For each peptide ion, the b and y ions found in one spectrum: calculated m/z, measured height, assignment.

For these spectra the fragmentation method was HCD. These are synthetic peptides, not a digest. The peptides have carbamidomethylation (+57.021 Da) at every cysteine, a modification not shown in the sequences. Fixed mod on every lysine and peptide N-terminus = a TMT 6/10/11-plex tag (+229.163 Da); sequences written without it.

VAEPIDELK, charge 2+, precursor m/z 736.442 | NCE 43
	{329.239, 1.00} "b1"
	{376.276, 0.66} "y1"
	{400.276, 0.80} "b2"
	{489.360, 0.39} "y2"
	{529.318, 0.76} "b3"
	{618.402, 0.46} "y3"
	{626.371, 0.13} "b4"
	{733.429, 0.22} "y4"
	{739.455, 0.06} "b5"
	{846.513, 0.07} "y5"
	{854.482, 0.22} "b6"
	{943.566, 0.32} "y6"
	{983.525, 0.09} "b7"
	{1143.646, 0.06} "y8"

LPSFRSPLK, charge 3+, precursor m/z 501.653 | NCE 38
	{293.710, 0.36} "y3(2+)"
	{337.226, 0.06} "y4(2+)"
	{343.254, 1.00} "b1"
	{376.276, 0.60} "y1"
	{415.276, 0.06} "y5(2+)"
	{415.758, 0.67} "b5(2+)"
	{440.307, 0.02} "b2"
	{459.274, 0.18} "b6(2+)"
	{488.811, 0.05} "y6(2+)"
	{489.360, 0.28} "y2"
	{527.339, 0.32} "b3"
	{532.327, 0.03} "y7(2+)"
	{564.342, 0.05} "b8(2+)"
	{580.853, 0.88} "y8(2+)"
	{586.413, 0.55} "y3"
	{674.407, 0.76} "b4"
	{1160.699, 0.02} "y8"

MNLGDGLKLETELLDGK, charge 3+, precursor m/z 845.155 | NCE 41
	{361.211, 0.25} "b1"
	{376.276, 0.19} "y1"
	{433.297, 1.00} "y2"
	{475.254, 0.34} "b2"
	{548.324, 0.24} "y3"
	{588.338, 0.11} "b3"
	{644.378, 0.22} "b8(2+)"
	{645.359, 0.09} "b4"
	{661.408, 0.16} "y4"
	{700.920, 0.08} "b9(2+)"
	{760.386, 0.46} "b5"
	{765.442, 0.15} "b10(2+)"
	{774.492, 0.14} "y5"
	{802.487, 0.08} "y10(2+)"
	{815.966, 0.07} "b11(2+)"
	{817.408, 0.12} "b6"
	{880.487, 0.21} "b12(2+)"
	{887.540, 0.15} "y12(2+)"
	{903.535, 0.08} "y6"
	{930.492, 0.11} "b7"
	{937.029, 0.07} "b13(2+)"
	{973.564, 0.05} "y14(2+)"
	{993.571, 0.02} "b14(2+)"
	{1004.583, 0.12} "y7"
	{1030.106, 0.02} "y15(2+)"
	{1051.084, 0.09} "b15(2+)"
	{1079.595, 0.01} "b16(2+)"
	{1087.128, 0.03} "y16(2+)"
	{1133.625, 0.10} "y8"
	{1246.709, 0.08} "y9"
	{1287.750, 0.02} "b8"

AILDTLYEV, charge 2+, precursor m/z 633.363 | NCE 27
	{118.086, 0.02} "y1"
	{247.129, 0.12} "y2"
	{410.192, 0.08} "y3"
	{414.291, 0.02} "b2"
	{527.375, 0.02} "b3"
	{642.402, 0.08} "b4"
	{743.450, 0.37} "b5"
	{856.534, 1.00} "b6"
	{1019.597, 0.36} "b7"
	{1148.640, 0.04} "b8"

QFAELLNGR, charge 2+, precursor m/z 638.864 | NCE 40
	{175.119, 0.52} "y1"
	{232.140, 0.24} "y2"
	{346.183, 0.11} "y3"
	{358.229, 0.67} "b1"
	{459.267, 0.11} "y4"
	{505.297, 0.33} "b2"
	{572.352, 0.34} "y5"
	{576.334, 0.32} "b3"
	{701.394, 0.09} "y6"
	{705.377, 1.00} "b4"
	{772.431, 0.16} "y7"
	{818.461, 0.40} "b5"
	{919.500, 0.25} "y8"
	{931.545, 0.06} "b6"
	{1045.588, 0.03} "b7"

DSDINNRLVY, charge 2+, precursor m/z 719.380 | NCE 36
	{182.081, 0.04} "y1"
	{281.150, 0.05} "y2"
	{345.197, 0.22} "b1"
	{432.229, 0.07} "b2"
	{522.767, 0.56} "b7(2+)"
	{547.256, 1.00} "b3"
	{550.335, 0.03} "y4"
	{579.309, 0.16} "b8(2+)"
	{628.843, 0.16} "b9(2+)"
	{660.340, 0.34} "b4"
	{664.378, 0.06} "y5"
	{774.383, 0.36} "b5"
	{778.421, 0.07} "y6"
	{888.426, 0.18} "b6"
	{891.505, 0.69} "y7"
	{1006.532, 0.05} "y8"
	{1093.564, 0.45} "y9"